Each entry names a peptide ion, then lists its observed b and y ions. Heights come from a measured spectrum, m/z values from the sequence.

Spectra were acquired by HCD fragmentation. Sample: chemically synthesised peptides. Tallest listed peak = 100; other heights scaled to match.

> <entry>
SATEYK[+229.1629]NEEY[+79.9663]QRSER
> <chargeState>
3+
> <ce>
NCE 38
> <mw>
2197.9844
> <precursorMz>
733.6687
#;m/e;Intensity;Annotation
1;159.076;53;b2
2;175.119;100;y1
3;260.124;30;b3
4;274.151;15;y4++
5;304.162;12;y2
6;338.180;17;y5++
7;389.167;14;b4
8;391.194;34;y3
9;459.695;35;y6++
10;524.216;30;y7++
11;588.738;5;y8++
12;645.759;13;y9++
13;824.388;16;y10++
14;904.906;7;b12++
15;905.920;24;y11++
16;909.488;12;b6
17;918.383;18;y6
18;970.441;9;y12++
19;1012.944;40;b14++
20;1020.965;20;y13++
21;1047.426;14;y7
22;1152.573;11;b8
23;1176.468;8;y8
24;1281.616;10;b9
25;1290.511;9;y9

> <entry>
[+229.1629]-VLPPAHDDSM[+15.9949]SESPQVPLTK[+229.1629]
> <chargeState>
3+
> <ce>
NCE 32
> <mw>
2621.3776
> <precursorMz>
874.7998
#;m/e;Intensity;Annotation
1;329.239;9;b1
2;344.234;4;y4++
3;376.276;16;y1
4;422.766;3;b6++
5;442.323;20;b2
6;477.323;10;y2
7;480.279;8;b7++
8;506.324;4;y7++
9;537.793;16;b8++
10;581.309;9;b9++
11;590.407;4;y3
12;654.826;9;b10++
13;687.460;100;y4
14;698.342;7;b11++
15;707.465;9;b5
16;762.864;13;b12++
17;786.529;10;y5
18;806.380;24;b13++
19;844.524;2;b6
20;854.906;3;b14++
21;918.935;13;b15++
22;968.470;3;b16++
23;1011.640;18;y7
24;1074.578;2;b8
25;1098.672;7;y8

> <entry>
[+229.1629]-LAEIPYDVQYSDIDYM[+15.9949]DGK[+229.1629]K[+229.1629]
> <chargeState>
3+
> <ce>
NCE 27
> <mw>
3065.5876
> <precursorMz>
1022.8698
#;m/e;Intensity;Annotation
1;343.254;9;b1
2;395.781;100;y3++
3;543.334;27;b3
4;608.344;45;y6++
5;656.418;55;b4
6;722.400;18;y8++
7;1018.524;18;y13++
8;1031.561;18;b7
9;1206.096;27;y16++

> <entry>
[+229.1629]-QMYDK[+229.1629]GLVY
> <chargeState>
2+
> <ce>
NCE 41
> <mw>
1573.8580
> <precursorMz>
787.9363
#;m/e;Intensity;Annotation
1;182.081;4;y1
2;281.150;1;y2
3;358.229;89;b1
4;489.269;49;b2
5;562.812;13;b5++
6;591.323;44;b6++
7;647.865;21;b7++
8;652.333;25;b3
9;697.399;6;b8++
10;767.360;100;b4
11;808.513;33;y5
12;923.540;12;y6
13;1086.603;6;y7
14;1181.639;2;b6
15;1217.644;7;y8

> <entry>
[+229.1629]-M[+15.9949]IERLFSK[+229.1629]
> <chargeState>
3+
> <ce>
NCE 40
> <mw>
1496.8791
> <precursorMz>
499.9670
#;m/e;Intensity;Annotation
1;232.158;2;y2++
2;305.692;2;y3++
3;376.276;45;y1
4;377.206;11;b1
5;388.220;2;b4++
6;440.284;27;y5++
7;463.308;100;y2
8;490.290;10;b2
9;504.806;11;y6++
10;518.297;2;b6++
11;561.348;32;y7++
12;610.376;80;y3
13;619.332;5;b3
14;723.460;45;y4

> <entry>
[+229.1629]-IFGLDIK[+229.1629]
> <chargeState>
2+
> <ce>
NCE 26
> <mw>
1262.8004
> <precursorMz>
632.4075
#;m/e;Intensity;Annotation
1;343.254;62;b1
2;376.276;19;y1
3;489.360;100;y2
4;490.323;18;b2
5;547.344;9;b3
6;604.387;18;y3
7;660.428;13;b4
8;717.471;6;y4
9;774.492;25;y5
10;775.455;86;b5
11;888.539;10;b6
12;921.561;57;y6

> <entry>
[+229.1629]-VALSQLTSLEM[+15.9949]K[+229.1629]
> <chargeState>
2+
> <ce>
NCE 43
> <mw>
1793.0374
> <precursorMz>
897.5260
#;m/e;Intensity;Annotation
1;329.239;89;b1
2;376.276;35;y1
3;400.276;100;b2
4;513.360;48;b3
5;523.311;2;y2
6;600.392;31;b4
7;652.354;2;y3
8;728.450;33;b5
9;841.534;18;b6
10;942.582;10;b7
11;1029.614;6;b8
12;1142.698;2;b9
13;1271.741;4;b10

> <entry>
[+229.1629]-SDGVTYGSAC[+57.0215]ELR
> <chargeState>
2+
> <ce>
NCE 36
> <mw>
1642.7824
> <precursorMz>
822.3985
#;m/e;Intensity;Annotation
1;175.119;71;y1
2;288.203;91;y2
3;317.202;26;b1
4;417.246;6;y3
5;432.229;100;b2
6;489.251;33;b3
7;577.276;5;y4
8;588.319;38;b4
9;648.313;6;y5
10;689.367;32;b5
11;735.345;5;y6
12;792.367;16;y7
13;852.430;15;b6
14;909.452;11;b7
15;955.430;12;y8
16;996.484;11;b8
17;1056.478;20;y9
18;1067.521;9;b9
19;1155.546;4;y10
20;1212.568;42;y11
21;1227.551;5;b10
22;1327.595;6;y12
23;1356.594;6;b11
24;1469.678;3;b12

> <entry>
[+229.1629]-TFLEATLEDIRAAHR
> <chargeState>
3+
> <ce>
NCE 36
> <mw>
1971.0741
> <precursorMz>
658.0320
#;m/e;Intensity;Annotation
1;175.119;41;y1
2;305.680;1;y5++
3;312.178;2;y2
4;331.218;7;b1
5;362.222;100;y6++
6;383.215;3;y3
7;419.736;8;y7++
8;454.252;9;y4
9;478.286;9;b2
10;591.370;11;b3
11;626.841;9;y11++
12;691.363;2;y12++
13;720.413;19;b4
14;723.437;5;y6
15;747.905;4;y13++
16;759.922;4;b11++
17;791.450;13;b5
18;795.440;3;b12++
19;821.439;16;y14++
20;830.959;8;b13++
21;892.498;13;b6
22;899.488;23;b14++
23;1005.582;3;b7
24;1134.624;4;b8
25;1249.651;28;b9
26;1660.911;1;b13

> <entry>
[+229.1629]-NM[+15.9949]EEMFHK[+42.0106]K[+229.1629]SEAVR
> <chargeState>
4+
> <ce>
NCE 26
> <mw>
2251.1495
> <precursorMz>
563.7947
#;m/e;Intensity;Annotation
1;175.119;26;y1
2;409.245;40;y8+++
3;458.268;21;y9+++
4;459.782;38;y6++
5;491.249;6;b2
6;501.948;32;y10+++
7;544.835;100;y7++
8;544.962;30;y11+++
9;561.299;10;y5
10;582.754;20;b7++
11;613.364;98;y8++
12;620.291;20;b3
13;636.651;16;b11+++
14;636.988;9;y13+++
15;660.330;15;b12+++
16;667.807;13;b8++
17;686.899;49;y9++
18;693.353;20;b13+++
19;749.334;29;b4
20;752.419;21;y10++
21;880.374;20;b5
22;1027.443;17;b6

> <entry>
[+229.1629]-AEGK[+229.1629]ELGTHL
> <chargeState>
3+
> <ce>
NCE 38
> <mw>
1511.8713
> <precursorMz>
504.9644
#;m/e;Intensity;Annotation
1;132.102;2;y1
2;269.161;38;y2
3;301.207;4;b1
4;370.208;3;y3
5;422.768;11;b4++
6;427.230;3;y4
7;430.250;6;b2
8;487.290;49;b5++
9;540.314;2;y5
10;543.832;24;b6++
11;572.342;79;b7++
12;622.866;100;b8++
13;691.396;4;b9++

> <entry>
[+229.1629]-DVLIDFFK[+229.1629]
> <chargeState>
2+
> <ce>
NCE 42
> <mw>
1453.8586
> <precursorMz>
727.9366
#;m/e;Intensity;Annotation
1;345.197;100;b1
2;376.276;24;y1
3;444.266;30;b2
4;523.344;11;y2
5;557.350;20;b3
6;670.413;19;y3
7;785.461;20;b5
8;898.524;3;y5
9;932.529;2;b6
10;1011.608;2;y6
11;1110.676;3;y7

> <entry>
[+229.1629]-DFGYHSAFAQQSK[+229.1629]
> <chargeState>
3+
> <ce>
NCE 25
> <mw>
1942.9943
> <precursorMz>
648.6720
#;m/e;Intensity;Annotation
1;296.187;2;y3++
2;345.197;5;b1
3;360.216;6;y4++
4;376.276;23;y1
5;395.735;2;y5++
6;425.208;33;b5++
7;463.308;75;y2
8;468.724;63;b6++
9;504.243;81;b7++
10;548.303;3;y8++
11;549.287;3;b3
12;577.777;100;b8++
13;591.366;72;y3
14;613.296;85;b9++
15;677.325;71;b10++
16;712.350;25;b4
17;719.425;60;y4
18;741.354;47;b11++
19;784.870;10;b12++
20;790.462;62;y5
21;800.409;4;y12++
22;849.409;15;b5
23;936.441;5;b6
24;937.530;35;y6
25;1007.478;6;b7
26;1008.568;14;y7
27;1095.600;12;y8
28;1154.547;4;b8
29;1225.584;8;b9
30;1353.642;2;b10

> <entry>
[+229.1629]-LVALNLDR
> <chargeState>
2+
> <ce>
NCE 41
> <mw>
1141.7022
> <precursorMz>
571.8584
#;m/e;Intensity;Annotation
1;175.119;100;y1
2;290.146;8;y2
3;343.254;47;b1
4;403.230;8;y3
5;442.323;37;b2
6;513.360;63;b3
7;517.273;6;y4
8;626.444;32;b4
9;630.357;6;y5
10;701.394;17;y6
11;740.487;32;b5
12;800.462;25;y7
13;853.571;4;b6
14;968.598;13;b7